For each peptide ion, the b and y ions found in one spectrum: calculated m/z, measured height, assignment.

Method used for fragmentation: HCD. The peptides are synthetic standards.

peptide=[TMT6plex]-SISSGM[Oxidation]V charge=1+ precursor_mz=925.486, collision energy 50
[317.202,1000] (b1)
[430.286,300] (b2)
[517.318,270] (b3)
[604.350,110] (b4)
[661.372,130] (b5)

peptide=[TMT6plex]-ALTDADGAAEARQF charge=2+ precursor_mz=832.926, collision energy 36
[166.086,10] (y1)
[294.145,40] (y2)
[301.207,370] (b1)
[414.291,240] (b2)
[450.246,20] (y3)
[515.339,100] (b3)
[521.283,340] (y4)
[630.366,500] (b4)
[650.326,20] (y5)
[686.357,120] (b12++)
[701.403,150] (b5)
[721.363,20] (y6)
[750.386,50] (b13++)
[792.400,20] (y7)
[816.430,490] (b6)
[849.421,1000] (y8)
[873.452,70] (b7)
[944.489,90] (b8)
[964.448,90] (y9)
[1015.526,60] (b9)
[1035.485,290] (y10)
[1144.568,90] (b10)
[1150.512,40] (y11)
[1215.605,30] (b11)
[1251.560,70] (y12)
[1364.644,50] (y13)

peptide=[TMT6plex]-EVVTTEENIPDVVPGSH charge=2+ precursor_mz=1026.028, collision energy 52
[156.077,890] (y1)
[243.109,190] (y2)
[300.130,140] (y3)
[359.213,1000] (b1)
[397.183,110] (y4)
[458.281,710] (b2)
[557.350,360] (b3)
[658.397,160] (b4)
[759.445,80] (b5)
[888.488,70] (b6)

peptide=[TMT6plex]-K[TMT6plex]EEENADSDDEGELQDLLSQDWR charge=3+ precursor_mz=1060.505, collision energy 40
[175.119,200] (y1)
[294.218,30] (b1++)
[358.739,70] (b2++)
[361.198,1000] (y2)
[423.260,110] (b3++)
[476.225,30] (y3)
[487.782,150] (b4++)
[544.803,220] (b5++)
[580.322,80] (b6++)
[587.428,80] (b1)
[604.284,30] (y4)
[637.330,40] (y10++)
[637.835,410] (b7++)
[681.351,50] (b8++)
[691.316,170] (y5)
[716.471,50] (b2)
[730.362,30] (y12++)
[738.865,150] (b9++)
[796.378,320] (b10++)
[804.400,130] (y6)
[845.513,50] (b3)
[852.397,20] (y14++)
[860.899,80] (b11++)
[889.410,80] (b12++)
[917.484,280] (y7)
[953.931,80] (b13++)
[974.556,80] (b4)
[1032.511,140] (y8)
[1088.599,80] (b5)
[1132.016,30] (b16++)
[1159.636,30] (b6)
[1160.569,100] (y9)
[1273.654,70] (y10)
[1274.663,150] (b7)
[1402.696,20] (y11)
[1459.718,80] (y12)
[1476.722,30] (b9)
[1588.760,30] (y13)
[1591.749,20] (b10)
[1905.846,20] (y16)
[1906.855,20] (b13)

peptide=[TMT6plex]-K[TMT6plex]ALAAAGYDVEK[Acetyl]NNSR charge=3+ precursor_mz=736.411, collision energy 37
[175.119,150] (y1)
[262.151,70] (y2)
[294.218,130] (b1++)
[329.736,420] (b2++)
[376.194,80] (y3)
[386.278,830] (b3++)
[421.797,1000] (b4++)
[457.315,890] (b5++)
[490.237,160] (y4)
[492.834,460] (b6++)
[521.345,560] (b7++)
[587.428,110] (b1)
[602.876,130] (b8++)
[658.465,80] (b2)
[660.390,950] (b9++)
[709.924,130] (b10++)
[771.549,110] (b3)
[774.445,130] (b11++)
[789.385,330] (y6)
[842.586,140] (b4)
[888.453,500] (y7)
[913.624,120] (b5)
[916.520,30] (b13++)
[984.661,70] (b6)
[1003.480,280] (y8)
[1017.057,40] (b15++)
[1041.682,80] (b7)
[1166.544,90] (y9)
[1223.565,280] (y10)
[1294.602,170] (y11)
[1319.772,70] (b9)
[1365.639,120] (y12)
[1436.676,120] (y13)
[1549.760,30] (y14)
[1620.798,30] (y15)

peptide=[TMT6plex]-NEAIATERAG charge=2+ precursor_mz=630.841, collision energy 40
[147.076,140] (y2)
[303.178,582] (y3)
[344.213,442] (b1)
[473.256,604] (b2)
[533.268,93] (y5)
[544.293,1000] (b3)
[557.806,349] (b8++)
[604.305,186] (y6)
[657.377,768] (b4)
[717.389,209] (y7)
[728.414,512] (b5)
[788.426,442] (y8)
[829.462,186] (b6)
[917.469,186] (y9)
[958.504,163] (b7)

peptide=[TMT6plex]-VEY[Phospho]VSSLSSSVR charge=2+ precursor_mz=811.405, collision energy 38
[175.119,1000] (y1)
[274.187,190] (y2)
[329.239,800] (b1)
[361.219,180] (y3)
[448.251,190] (y4)
[458.281,580] (b2)
[535.283,320] (y5)
[648.367,140] (y6)
[701.311,370] (b3)
[735.400,160] (y7)
[800.379,300] (b4)
[822.432,300] (y8)
[887.411,130] (b5)
[921.500,160] (y9)
[974.443,130] (b6)
[1087.527,50] (b7)
[1164.530,140] (y10)
[1174.559,30] (b8)
[1293.572,140] (y11)
[1447.692,140] (b11)

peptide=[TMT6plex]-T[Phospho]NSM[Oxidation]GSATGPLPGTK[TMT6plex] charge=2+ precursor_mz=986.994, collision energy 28
[376.276,220] (y1)
[411.184,240] (b1)
[477.323,60] (y2)
[525.227,50] (b2)
[534.345,30] (y3)
[612.259,50] (b3)
[631.398,1000] (y4)
[744.482,20] (y5)
[759.295,40] (b4)
[816.316,30] (b5)
[841.534,120] (y6)
[898.556,270] (y7)
[974.385,30] (b7)
[999.604,150] (y8)
[1070.641,90] (y9)
[1075.433,30] (b8)
[1132.454,40] (b9)
[1157.673,40] (y10)
[1214.694,80] (y11)
[1342.591,130] (b11)
[1361.730,30] (y12)
[1562.805,80] (y14)

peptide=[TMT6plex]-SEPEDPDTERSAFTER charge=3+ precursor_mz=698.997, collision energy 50
[175.119,1000] (y1)
[304.162,80] (y2)
[312.161,20] (y5++)
[317.202,450] (b1)
[405.209,100] (y3)
[433.728,50] (y7++)
[446.245,720] (b2)
[498.249,20] (y8++)
[543.298,70] (b3)
[548.773,100] (y9++)
[552.278,80] (y4)
[606.286,20] (y10++)
[623.315,120] (y5)
[654.813,40] (y11++)
[672.340,140] (b4)
[710.347,260] (y6)
[712.326,30] (y12++)
[787.367,350] (b5)
[896.415,20] (b14++)
[999.447,40] (b7)